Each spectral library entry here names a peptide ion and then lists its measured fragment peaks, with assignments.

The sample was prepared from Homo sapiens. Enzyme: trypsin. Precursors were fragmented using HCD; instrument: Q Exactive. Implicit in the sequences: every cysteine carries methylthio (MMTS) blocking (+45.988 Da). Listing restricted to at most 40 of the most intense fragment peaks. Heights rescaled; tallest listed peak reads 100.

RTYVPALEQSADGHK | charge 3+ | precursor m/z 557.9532
129.066(7)
129.102(11) y(1)-H2O
130.086(6) y(1)-NH3
147.112(9) y(1)
169.097(8) int PA
195.089(5) int GH
215.138(7) int LE-CO
240.097(10)
243.133(11) int LE
284.171(5) y(2)
309.173(16) b(5)^2+
341.192(20) y(3)
344.691(7) b(6)^2+
362.670(8) y(7)-H2O^2+
363.164(9) y(7)-NH3^2+
411.227(6)
418.682(5)
421.219(8) b(3)
427.193(9) y(8)-H2O^2+
456.219(8) y(4)
492.292(13) a(4)
520.287(58) b(4)
527.256(12) y(5)
566.279(5)
576.788(6) y(11)^2+
614.288(34) y(6)
660.382(16) a(6)
688.376(100) b(6)
707.309(5)
724.336(8) y(7)-H2O
725.320(23) y(7)-NH3
742.346(16) y(7)
773.465(13) a(7)
801.460(38) b(7)
836.354(7)
853.378(11) y(8)-H2O
871.387(22) y(8)
902.507(5) a(8)
930.501(19) b(8)
984.467(7) y(9)
P(correct): 99%

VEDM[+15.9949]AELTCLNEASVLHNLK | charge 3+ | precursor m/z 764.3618
159.092(17)
160.043(41)
173.056(12)
201.124(45) a(2)
229.119(25) b(2)
244.164(21)
260.087(15)
263.069(17)
270.170(21)
287.099(11)
321.132(12)
344.148(13) b(3)
374.241(15) y(3)
402.163(12) int NEAS
442.277(24)
511.302(22) y(4)
539.332(52)
565.833(11)
613.332(100)
624.387(17) y(5)
658.870(14)
702.018(12)
702.395(19)
723.389(14)
741.430(34)
744.373(15) y(13)^2+
759.031(12)
759.378(12)
779.938(22)
810.486(27) y(7)
854.508(22)
881.528(24) y(8)
938.538(20)
952.984(19)
967.598(23)
977.434(13)
1003.510(19)
1010.577(16) y(9)
1124.616(21) y(10)
1386.686(11) y(12)
P(correct): 99%

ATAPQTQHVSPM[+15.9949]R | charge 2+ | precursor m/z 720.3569
107.967(7)
110.071(7) immonium H
115.086(6)
155.081(26) b(2)-H2O
158.963(32)
173.092(6) b(2)
175.118(10) y(1)
181.096(9)
226.118(43) b(3)-H2O
327.164(7) int PQT
355.207(8) y(3)-CH4SO
419.206(18) y(3)
442.240(15) y(4)-CH4SO
506.239(28) y(4)
541.305(8) y(5)-CH4SO
544.872(9)
544.954(6)
557.786(6)
566.795(66) y(10)-CH4SO^2+
581.275(9)
589.789(8) y(10)-H2O^2+
590.284(10) y(10)-NH3^2+
598.794(100) y(10)^2+
602.312(17) y(11)-CH4SO^2+
605.306(15) y(5)
634.313(30) y(11)^2+
678.365(11) y(6)-CH4SO
679.351(10)
688.354(31) precursor-CH4SO^2+
691.348(9) int PQTQHV
711.339(9)
711.837(10) precursor-NH3^2+
742.366(16) y(6)
870.429(13) y(7)
907.466(10) y(8)-CH4SO
934.466(10) b(9)
971.467(15) y(8)
1021.499(8) b(10)
1132.570(12)
1196.576(12) y(10)
P(correct): 99%